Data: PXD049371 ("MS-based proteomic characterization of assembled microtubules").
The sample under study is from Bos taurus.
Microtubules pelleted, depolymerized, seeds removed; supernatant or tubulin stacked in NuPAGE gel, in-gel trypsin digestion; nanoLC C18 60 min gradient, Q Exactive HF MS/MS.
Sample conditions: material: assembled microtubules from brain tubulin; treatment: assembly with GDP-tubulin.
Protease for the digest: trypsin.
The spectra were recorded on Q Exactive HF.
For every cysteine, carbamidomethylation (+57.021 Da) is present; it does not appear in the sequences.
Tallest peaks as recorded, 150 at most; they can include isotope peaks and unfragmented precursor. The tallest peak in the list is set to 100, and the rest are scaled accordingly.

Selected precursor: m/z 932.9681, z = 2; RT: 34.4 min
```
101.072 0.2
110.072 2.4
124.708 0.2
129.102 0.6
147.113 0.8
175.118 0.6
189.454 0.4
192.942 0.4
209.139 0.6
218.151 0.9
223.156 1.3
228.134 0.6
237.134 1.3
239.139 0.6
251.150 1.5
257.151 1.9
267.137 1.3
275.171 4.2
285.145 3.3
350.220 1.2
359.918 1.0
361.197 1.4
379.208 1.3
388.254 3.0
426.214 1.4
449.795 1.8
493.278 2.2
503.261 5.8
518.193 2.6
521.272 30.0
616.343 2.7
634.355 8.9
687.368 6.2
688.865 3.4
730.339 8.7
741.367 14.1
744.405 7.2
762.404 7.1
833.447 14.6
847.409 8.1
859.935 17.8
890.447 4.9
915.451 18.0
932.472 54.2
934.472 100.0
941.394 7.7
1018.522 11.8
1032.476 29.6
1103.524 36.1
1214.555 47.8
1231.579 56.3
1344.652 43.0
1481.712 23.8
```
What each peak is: 101.072 is Imm-Q | 110.072 is Imm-H | 129.102 is y1-H2O | 147.113 is y1 | 209.139 is internal VH-CO | 218.151 is y2 | 223.156 is internal HL-CO | 237.134 is internal VH | 251.150 is internal HL | 257.151 is a2 | 267.137 is b2-H2O | 275.171 is y3 | 285.145 is b2 | 350.220 is internal IVH | 379.208 is internal HLQ | 388.254 is y4 | 493.278 is a4 | 503.261 is b4-H2O | 521.272 is b4 | 616.343 is b5-H2O | 634.355 is b5 | 687.368 is y7 | 730.339 is b13-H2O++ | 741.367 is y14++ | 744.405 is b6-H2O | 762.404 is b6 | 833.447 is b7 | 847.409 is y8 | 1018.522 is b9 | 1032.476 is y10 | 1103.524 is y11 | 1214.555 is y12-NH3 | 1231.579 is y12 | 1344.652 is y13 | 1481.712 is y14
Interpretation: (+42.01)-EIVHLQAGQCGNQIGAK [possible] or (+42.01)-EIVHIQAGQCGNQIGAK [possible]
These differ only by I and L, which have the same mass.